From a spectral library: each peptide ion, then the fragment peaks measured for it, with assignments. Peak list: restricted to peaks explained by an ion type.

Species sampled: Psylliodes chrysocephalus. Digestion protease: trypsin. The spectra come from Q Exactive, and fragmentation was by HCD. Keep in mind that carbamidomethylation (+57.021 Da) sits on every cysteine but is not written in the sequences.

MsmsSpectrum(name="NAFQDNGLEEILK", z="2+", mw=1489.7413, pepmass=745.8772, moz=[120.081,129.103,130.086,147.113,158.093,186.087,215.139,243.133,244.092,260.197,276.135,316.127,333.155,373.282,502.324,631.367,644.825,653.341,727.424,801.471,915.517,1030.543,1141.573,1158.599,1305.667], intensity=[100,13,10,22,37,38,6,5,5,14,15,6,37,7,9,10,6,5,7,12,15,36,16,19,15], assignment=["imm F","y1-H2O","y1-NH3","y1","a2","b2","internal LE-CO","internal LE","internal QD","y2","internal FQ","b3-NH3","b3","y3","y4","y5","y11-NH3++","y11++","y6-NH3","y7","y8","y9","y10-NH3","y10","y11"])
Match confidence: 0.99

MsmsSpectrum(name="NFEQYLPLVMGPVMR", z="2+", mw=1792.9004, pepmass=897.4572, moz=[136.076,175.119,183.149,211.144,234.124,240.098,245.092,258.109,262.119,277.118,292.129,374.133,391.159,403.161,421.171,500.281,502.191,502.285,519.219,559.303,665.255,682.282,690.343,777.353,778.347,789.411,795.372,902.501,982.524,999.548,1112.633,1275.695,1403.755,1532.797], intensity=[5,5,4,5,20,4,5,6,24,4,4,4,17,6,4,2,3,2,12,10,4,12,13,2,3,6,4,3,2,100,22,16,9,5], assignment=["imm Y","y1","internal LP-CO","internal LP","a2","internal EQ-H2O","b2-NH3","internal EQ","b2","internal FE","internal QY","b3-NH3","b3","internal EQY-H2O","internal EQY","y9++","b4-NH3","y4","b4","y5","b5-NH3","b5","y6","b6-H2O","b6-NH3","y7","b6","y8","y9-NH3","y9","y10","y11","y12","y13"])
Match confidence: 0.99

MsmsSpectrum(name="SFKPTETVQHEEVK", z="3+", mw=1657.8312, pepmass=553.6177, moz=[120.081,129.102,130.086,147.113,207.113,246.181,375.225,376.191,429.198,443.224,475.585,476.247,504.263,528.266,600.296,639.818,640.310,641.324,648.825,704.362,707.333,712.876,752.359,769.379,791.388,969.498], intensity=[3,100,10,15,34,17,3,8,3,12,11,7,14,3,9,7,4,14,50,8,7,11,7,11,6,6], assignment=["imm F","y1-H2O","y1-NH3","y1","a2","y2","y3","y6-H2O++","internal PTET","b4-NH3","y12+++","y8-H2O++","y4","internal PTETV","y10++","y11-H2O++","y11-NH3++","y5","y11++","y12-NH3++","b12++","y12++","y6-NH3","y6","b7","y8"])
Match confidence: 0.99

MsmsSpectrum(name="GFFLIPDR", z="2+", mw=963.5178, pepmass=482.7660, moz=[70.066,86.097,120.081,175.119,177.102,205.097,233.165,261.159,326.171,352.166,370.170,387.198,500.282,613.368,760.433], intensity=[19,86,100,42,41,18,30,22,8,19,7,43,30,26,14], assignment=["imm P","imm L/I","imm F","y1","a2","b2","internal FL-CO","internal FL","internal IPD","b3","y3-NH3","y3","y4","y5","y6"])
Match confidence: 0.98